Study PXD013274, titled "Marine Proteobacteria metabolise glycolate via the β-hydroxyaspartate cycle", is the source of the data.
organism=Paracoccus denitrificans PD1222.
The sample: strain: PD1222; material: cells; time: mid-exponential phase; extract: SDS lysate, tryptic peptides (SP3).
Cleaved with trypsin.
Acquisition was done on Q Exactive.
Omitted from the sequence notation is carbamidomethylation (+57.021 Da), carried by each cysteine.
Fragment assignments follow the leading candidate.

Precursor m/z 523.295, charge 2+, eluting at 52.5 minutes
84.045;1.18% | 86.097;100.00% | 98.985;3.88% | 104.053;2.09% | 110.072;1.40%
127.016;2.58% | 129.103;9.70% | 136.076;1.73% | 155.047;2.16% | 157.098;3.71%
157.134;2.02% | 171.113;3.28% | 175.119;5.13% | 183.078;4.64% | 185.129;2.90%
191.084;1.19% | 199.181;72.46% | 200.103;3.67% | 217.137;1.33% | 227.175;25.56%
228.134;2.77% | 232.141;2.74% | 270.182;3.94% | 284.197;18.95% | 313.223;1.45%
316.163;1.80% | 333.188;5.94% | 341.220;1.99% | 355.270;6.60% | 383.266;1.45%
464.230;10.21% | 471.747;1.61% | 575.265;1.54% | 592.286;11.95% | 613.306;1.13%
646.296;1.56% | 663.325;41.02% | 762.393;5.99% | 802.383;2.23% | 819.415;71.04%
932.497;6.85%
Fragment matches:
175.119 → y1 +R
232.141 → y2 +G
333.188 → y3 +T
464.230 → y4 +M
592.286 → y5 +Q
663.325 → y6 +A
762.393 → y7 +V
819.415 → y8 +G
932.497 → y9 +L
227.175 → b2 +LL
284.197 → b3 +G
383.266 → b4 +V
316.163 → y3-17
575.265 → y5-17
646.296 → y6-17
802.383 → y8-17
199.181 → a2
355.270 → a4
129.103 → internal GV-28
157.098 → internal GV
171.113 → internal LG
200.103 → internal AQ
228.134 → internal GVA
270.182 → internal LGV
341.220 → internal LGVA
84.045 → imm(Q-17)
86.097 → imm(L/I)
104.053 → imm(M)
Best match: LLGVAQMTGR
Match probability: 0.99
Not ruled out: none in contention
PTMs: none | Matched intensity: 94% | Bonds covered: 9 of 9 | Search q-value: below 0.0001 | Source protein: Homoserine dehydrogenase (Pden_3678, A1B8A1) | Location: 258-267 | Species: Paracoccus denitrificans | Neutral mass: 1044.575 Da